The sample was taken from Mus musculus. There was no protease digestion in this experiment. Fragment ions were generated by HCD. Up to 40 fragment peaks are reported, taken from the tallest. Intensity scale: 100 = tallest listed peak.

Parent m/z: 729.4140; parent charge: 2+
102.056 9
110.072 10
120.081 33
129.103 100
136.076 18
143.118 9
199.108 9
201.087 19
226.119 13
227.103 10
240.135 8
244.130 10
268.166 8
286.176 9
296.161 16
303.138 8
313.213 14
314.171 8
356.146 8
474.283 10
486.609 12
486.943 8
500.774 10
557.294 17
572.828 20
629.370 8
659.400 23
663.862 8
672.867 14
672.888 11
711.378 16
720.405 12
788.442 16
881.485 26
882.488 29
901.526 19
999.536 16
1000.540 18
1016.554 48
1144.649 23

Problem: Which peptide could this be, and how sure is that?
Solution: (ac)-ASLKDLEGKWRL (confidence 99%)

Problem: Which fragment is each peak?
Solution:
102.056: imm. E
201.087: b2
244.130: int KD
286.176: a3
296.161: b3-H2O
314.171: b3
474.283: y3
557.294: b5
572.828: y9++
629.370: y10++
659.400: y5
663.862: b11++
672.888: y11++
720.405: parent-H2O++
788.442: y6
901.526: y7
999.536: y8-NH3
1000.540: y8-NH3 M+1
1016.554: y8
1144.649: y9

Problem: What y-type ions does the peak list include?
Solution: y3, y5, y6, y7, y8, y9, y10 and y11.

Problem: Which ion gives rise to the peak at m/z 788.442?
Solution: The identity of the m/z 788.442 peak is y6: the last 6 residues (EGKWRL), charge 1+.